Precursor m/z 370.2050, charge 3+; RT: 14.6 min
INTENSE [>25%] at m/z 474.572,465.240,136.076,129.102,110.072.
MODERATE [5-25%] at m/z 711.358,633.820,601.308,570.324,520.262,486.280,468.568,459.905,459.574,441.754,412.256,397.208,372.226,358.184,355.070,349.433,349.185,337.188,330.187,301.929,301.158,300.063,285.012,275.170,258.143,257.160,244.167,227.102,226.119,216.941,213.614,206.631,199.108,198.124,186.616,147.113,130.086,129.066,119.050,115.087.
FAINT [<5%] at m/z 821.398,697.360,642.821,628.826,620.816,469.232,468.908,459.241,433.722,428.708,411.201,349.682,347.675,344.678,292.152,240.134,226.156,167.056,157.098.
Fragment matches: 147.11 = y1 +K; 244.17 = y2 +P; 412.26 = y4 +PA; 206.63 = y4++; 570.32 = y6 +SA; 441.75 = y9++ +PSK; 227.10 = b2 +PE; 697.36 = b7; 349.19 = b7++; 129.10 = y1-H2O; 130.09 = y1-NH3; 226.16 = y2-H2O; 199.11 = a2
Sequence: PEPSKSAPAPK
Estimated confidence: 98%
Mods: none
Formula: C49H81N13O16
Mass error: +0.7 ppm
Backbone bonds with an ion: 5 of 10
Protein match: Histone H2B type 1-B (H2bc3, Q64475)
Protein positions: 2-12
Taxon: Mus musculus
Stretches of unproven order: P1-E2, P3-K5, S6-A7, P8-A9

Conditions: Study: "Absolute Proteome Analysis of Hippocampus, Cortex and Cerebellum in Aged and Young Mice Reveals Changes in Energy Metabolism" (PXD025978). The material is from Mus musculus. The protein sample was treated with trypsin for digestion. Acquisition: HCD on Q Exactive HF.